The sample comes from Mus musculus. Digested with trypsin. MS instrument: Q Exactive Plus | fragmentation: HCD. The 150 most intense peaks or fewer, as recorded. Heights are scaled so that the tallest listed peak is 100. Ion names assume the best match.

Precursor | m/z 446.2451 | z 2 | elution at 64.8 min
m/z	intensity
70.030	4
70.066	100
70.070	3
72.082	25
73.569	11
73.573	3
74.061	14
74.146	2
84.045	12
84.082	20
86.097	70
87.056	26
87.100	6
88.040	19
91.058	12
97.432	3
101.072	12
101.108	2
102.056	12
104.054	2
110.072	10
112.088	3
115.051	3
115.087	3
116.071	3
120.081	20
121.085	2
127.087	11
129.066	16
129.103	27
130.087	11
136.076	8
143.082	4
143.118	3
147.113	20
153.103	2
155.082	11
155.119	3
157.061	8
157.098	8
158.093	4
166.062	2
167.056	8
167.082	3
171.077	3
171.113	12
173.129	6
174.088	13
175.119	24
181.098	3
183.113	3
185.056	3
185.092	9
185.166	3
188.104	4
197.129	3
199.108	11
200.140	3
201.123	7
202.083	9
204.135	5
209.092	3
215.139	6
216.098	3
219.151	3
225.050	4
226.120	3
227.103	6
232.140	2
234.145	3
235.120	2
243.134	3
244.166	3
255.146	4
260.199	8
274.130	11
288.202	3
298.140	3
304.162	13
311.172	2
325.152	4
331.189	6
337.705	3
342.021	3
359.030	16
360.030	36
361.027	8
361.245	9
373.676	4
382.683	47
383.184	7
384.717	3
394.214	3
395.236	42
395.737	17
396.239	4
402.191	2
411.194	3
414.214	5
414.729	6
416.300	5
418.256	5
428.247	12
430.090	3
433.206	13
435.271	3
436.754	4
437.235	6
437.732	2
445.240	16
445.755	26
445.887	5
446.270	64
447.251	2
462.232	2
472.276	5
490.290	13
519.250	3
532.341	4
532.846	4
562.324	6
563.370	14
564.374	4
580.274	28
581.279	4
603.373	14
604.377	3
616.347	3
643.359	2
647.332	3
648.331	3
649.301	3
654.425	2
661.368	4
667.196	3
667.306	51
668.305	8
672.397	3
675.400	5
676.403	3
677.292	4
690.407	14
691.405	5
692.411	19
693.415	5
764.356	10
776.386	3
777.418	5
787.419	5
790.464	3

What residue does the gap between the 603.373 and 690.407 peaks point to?
Subtraction gives 87.034, which matches the residue mass of serine (S) (87.032).

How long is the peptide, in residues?
Residues: 8.

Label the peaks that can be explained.
y1 (147.113); y2 (260.199); y3 (361.245); y4 (490.290); y5 (603.373); y6 (690.407); b2 (202.083); y1-H2O (129.103); y1-NH3 (130.087); y4-H2O (472.276); y6-H2O (672.397); b2-NH3 (185.056); a1 (87.056); a2 (174.088); precursor-H2O^2 (437.235); imm T (74.061); imm E-H2O (84.045); imm K-NH3 (84.082); imm L/I (86.097); imm K (101.108); imm E (102.056); imm L/I 13C (87.100); precursor-H2O^2 13C (437.732); y5 13C (604.377); y6 13C (691.405)

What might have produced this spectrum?
NSSIETLK
Assignment confidence: very strong